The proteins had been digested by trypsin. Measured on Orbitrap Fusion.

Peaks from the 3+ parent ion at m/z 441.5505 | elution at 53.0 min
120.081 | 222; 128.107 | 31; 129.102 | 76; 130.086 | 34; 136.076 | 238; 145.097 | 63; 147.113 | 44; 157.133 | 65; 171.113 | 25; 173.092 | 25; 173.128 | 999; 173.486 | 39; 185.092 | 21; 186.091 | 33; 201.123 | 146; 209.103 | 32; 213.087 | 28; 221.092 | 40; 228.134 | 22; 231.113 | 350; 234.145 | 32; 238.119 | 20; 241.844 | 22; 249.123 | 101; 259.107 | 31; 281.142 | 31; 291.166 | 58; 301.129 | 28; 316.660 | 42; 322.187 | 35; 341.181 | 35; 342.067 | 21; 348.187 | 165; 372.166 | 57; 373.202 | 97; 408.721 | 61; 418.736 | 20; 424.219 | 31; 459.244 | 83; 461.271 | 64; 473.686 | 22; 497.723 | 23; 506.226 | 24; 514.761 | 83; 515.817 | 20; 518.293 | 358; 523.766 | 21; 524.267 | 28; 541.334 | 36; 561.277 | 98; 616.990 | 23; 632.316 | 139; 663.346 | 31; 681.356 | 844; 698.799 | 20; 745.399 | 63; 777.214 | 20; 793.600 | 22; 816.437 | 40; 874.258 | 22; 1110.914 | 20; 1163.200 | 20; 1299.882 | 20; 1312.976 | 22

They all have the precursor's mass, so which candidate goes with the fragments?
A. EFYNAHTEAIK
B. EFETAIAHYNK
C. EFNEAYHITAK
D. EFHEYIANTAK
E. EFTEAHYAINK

B = EFETAIAHYNK. Number of matched b and y ions: 2 for A, 12 for B, 2 for C, 2 for D and 6 for E.

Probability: 99%
Ion assignments:
mz,ion
147.113,y1
424.219,y3
561.277,y4
281.142,y4^2+
632.316,y5
316.660,y5^2+
745.399,y6
373.202,y6^2+
816.437,y7
408.721,y7^2+
459.244,y8^2+
523.766,y9^2+
129.102,y1-H2O
130.086,y1-NH3
514.761,y9-H2O^2+
259.107,b2-H2O
249.123,a2
322.187,int. IAH
372.166,int. AHY
120.081,Imm-F
136.076,Imm-Y
524.267,y9^2+ isotope